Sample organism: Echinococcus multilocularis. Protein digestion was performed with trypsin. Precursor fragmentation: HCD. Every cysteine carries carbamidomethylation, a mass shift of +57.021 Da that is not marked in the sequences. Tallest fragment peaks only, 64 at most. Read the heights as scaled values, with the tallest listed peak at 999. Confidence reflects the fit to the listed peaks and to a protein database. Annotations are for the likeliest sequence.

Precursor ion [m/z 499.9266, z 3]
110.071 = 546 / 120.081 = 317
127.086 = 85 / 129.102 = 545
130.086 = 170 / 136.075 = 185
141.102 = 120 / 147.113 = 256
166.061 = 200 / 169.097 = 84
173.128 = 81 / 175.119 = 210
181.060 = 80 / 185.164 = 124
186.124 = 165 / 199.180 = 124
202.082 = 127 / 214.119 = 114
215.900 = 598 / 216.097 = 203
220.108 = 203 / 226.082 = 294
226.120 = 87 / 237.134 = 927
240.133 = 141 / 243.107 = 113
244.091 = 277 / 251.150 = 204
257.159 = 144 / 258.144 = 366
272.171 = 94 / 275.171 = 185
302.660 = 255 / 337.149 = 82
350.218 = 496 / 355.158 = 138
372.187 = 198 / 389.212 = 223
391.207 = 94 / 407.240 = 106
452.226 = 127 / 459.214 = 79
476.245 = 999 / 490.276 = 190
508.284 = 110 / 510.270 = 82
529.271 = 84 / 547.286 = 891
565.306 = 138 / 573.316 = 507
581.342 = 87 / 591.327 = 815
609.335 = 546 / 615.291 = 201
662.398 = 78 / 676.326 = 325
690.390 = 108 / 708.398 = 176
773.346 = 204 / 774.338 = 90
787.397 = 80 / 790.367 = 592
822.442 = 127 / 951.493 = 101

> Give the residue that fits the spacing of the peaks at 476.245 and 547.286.
For a gap of 71.041, the match is alanine (A), with residue mass 71.037.

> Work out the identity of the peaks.
147.113: y1 +K, 275.171: y2 +Q, 389.212: y3 +N, 476.245: y4 +S, 547.286: y5 +A, 676.326: y6 +E, 790.367: y7 +N, 237.134: b2 +VH, 350.218: b3 +L, 407.240: b4 +G, 508.284: b5 +T, 609.335: b6 +T, 708.398: b7 +V, 822.442: b8 +N, 951.493: b9 +E, 129.102: y1-18, 130.086: y1-17, 257.159: y2-18, 258.144: y2-17, 372.187: y3-17, 459.214: y4-17, 529.271: y5-18, 773.346: y7-17, 490.276: b5-18, 591.327: b6-18, 690.390: b7-18, 581.342: a6, 186.124: int. VN-28, 202.082: int. SN, 214.119: int. VN, 216.097: int. NE-28, 226.082: int. NE-18, 243.107: int. NQ, 244.091: int. NE, 251.150: int. HL, 110.071: immonium H

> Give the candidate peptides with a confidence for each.
#1 VHLGTTVNEASNQK [very strong, 99%]

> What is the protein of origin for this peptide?
Synaptotagmin 2 (EmuJ_001009500, A0A068YJD2), residues 350 to 363.

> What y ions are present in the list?
y1, y2, y3, y4, y5, y6 and y7.

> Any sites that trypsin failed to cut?
The peptide contains none.

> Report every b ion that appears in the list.
b2, b3, b4, b5, b6, b7, b8 and b9.